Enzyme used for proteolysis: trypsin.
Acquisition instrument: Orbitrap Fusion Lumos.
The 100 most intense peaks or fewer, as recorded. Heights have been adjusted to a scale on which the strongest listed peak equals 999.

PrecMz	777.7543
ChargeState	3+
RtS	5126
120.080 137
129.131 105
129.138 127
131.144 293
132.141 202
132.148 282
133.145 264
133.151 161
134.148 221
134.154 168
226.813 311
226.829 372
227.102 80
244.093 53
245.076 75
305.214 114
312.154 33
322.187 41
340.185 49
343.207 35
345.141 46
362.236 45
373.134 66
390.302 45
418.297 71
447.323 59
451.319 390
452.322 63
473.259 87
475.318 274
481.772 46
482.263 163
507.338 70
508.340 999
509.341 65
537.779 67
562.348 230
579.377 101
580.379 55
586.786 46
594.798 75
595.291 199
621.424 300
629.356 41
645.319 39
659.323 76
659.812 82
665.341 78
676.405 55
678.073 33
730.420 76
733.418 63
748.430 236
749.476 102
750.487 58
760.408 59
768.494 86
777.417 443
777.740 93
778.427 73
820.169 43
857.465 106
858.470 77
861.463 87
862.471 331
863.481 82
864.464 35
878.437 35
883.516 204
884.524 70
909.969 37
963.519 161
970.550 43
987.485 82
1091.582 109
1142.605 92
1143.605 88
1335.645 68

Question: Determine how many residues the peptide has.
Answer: A total of 15 residues.

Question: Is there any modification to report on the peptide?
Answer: Yes. Mods: a TMTpro tag on the N-terminus and a TMTpro tag on K15.

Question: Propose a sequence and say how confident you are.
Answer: [+304.2071]-GISWNTQDEIDFLGK[+304.2071], confident

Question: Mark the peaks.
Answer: 120.080: immonium F, 129.131: reporter ion, 129.138: reporter ion, 131.144: reporter ion, 132.141: reporter ion, 132.148: reporter ion, 133.145: reporter ion, 133.151: reporter ion, 134.148: reporter ion, 134.154: reporter ion, 244.093: int QD, 245.076: int DE, 305.214: tag ion, 345.141: int TQD, 362.236: b1, 373.134: int QDE, 447.323: a2, 451.319: y1, 452.322: y1 isotope, 475.318: b2, 508.340: y2, 509.341: y2 isotope, 562.348: b3, 621.424: y3, 730.420: b4-H2O, 748.430: b4, 768.494: y4, 862.471: b5, 863.481: b5 isotope, 883.516: y5, 884.524: y5 isotope, 963.519: b6, 1091.582: b7, 1335.645: b9

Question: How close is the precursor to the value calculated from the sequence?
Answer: Error in ppm: +0.3 (calculated m/z 777.7541).

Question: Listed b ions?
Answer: b1, b2, b3, b4, b5, b6, b7 and b9.